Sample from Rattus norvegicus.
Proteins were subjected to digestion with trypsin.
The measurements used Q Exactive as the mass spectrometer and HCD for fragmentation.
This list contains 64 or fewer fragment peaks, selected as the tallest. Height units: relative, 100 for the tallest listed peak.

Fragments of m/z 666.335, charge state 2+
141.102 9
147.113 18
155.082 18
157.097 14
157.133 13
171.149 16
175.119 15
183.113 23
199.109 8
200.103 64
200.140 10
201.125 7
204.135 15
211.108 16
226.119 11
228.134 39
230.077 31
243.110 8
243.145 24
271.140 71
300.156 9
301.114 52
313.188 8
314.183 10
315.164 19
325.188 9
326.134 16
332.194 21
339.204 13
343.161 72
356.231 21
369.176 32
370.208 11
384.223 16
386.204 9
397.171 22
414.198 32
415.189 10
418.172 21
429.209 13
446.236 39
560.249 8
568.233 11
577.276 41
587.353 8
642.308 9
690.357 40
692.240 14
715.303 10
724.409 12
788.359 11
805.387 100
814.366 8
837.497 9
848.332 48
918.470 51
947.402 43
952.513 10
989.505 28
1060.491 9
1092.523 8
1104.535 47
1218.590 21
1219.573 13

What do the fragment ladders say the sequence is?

The precursor's neutral mass is 1330.655 Da, given m/z 666.335 and charge 2+.

Reading from the C-terminal end, the y series starts at water plus a proton (19.018):
y1 147.113: +128.095 = K
y2 204.135: +57.022 = G
y3 332.194: +128.059 = Q
y4 446.236: +114.042 = N
y5 577.276: +131.040 = M
y6 690.357: +113.081 = L/I
y7 805.387: +115.030 = D
y8 918.470: +113.083 = L/I
y9 989.505: +71.035 = A
y10 1104.535: +115.030 = D
End of the y ladder to MH+: 227.13 = a gap consistent with A + R, or L/I + N, or Q + V

In the b series, reading runs from the N-terminus and begins at a proton (1.007):
b2 228.134: +227.127 = a gap consistent with A + R, or L/I + N, or Q + V
b3 343.161: +115.027 = D
b4 414.198: +71.037 = A
b6 642.308: +228.110 = a gap consistent with D + L/I, or E + V, or M + P

So far the sequence reads (227.127 Da)DALDLMNQGK, with masses in place of the unread parts. Read L as L or I.

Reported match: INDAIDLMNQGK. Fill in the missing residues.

- IN: calculated 227.127, observed 227.127
Peptide mass: 1330.655 Da (calculated).

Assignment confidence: 99%
Assignments: {"y7": 805.387, "b3": 343.161, "internal-NDA": 301.114, "y8": 918.470, "y10": 1104.535, "y5": 577.276, "y6": 690.357, "b2": 228.134, "y4": 446.236, "b4": 414.198, "internal-ND": 230.077, "y9": 989.505, "b4-NH3": 397.171, "y3": 332.194, "a3": 315.164, "y1": 147.113, "b2-NH3": 211.108, "b3-NH3": 326.134, "y2": 204.135, "y4-NH3": 429.209, "y7-NH3": 788.359, "a2": 200.140, "y3-H2O": 314.183, "b6": 642.308, "internal-DAI": 300.156, "a4": 386.204, "y5-NH3": 560.249, "internal-NQ": 243.110}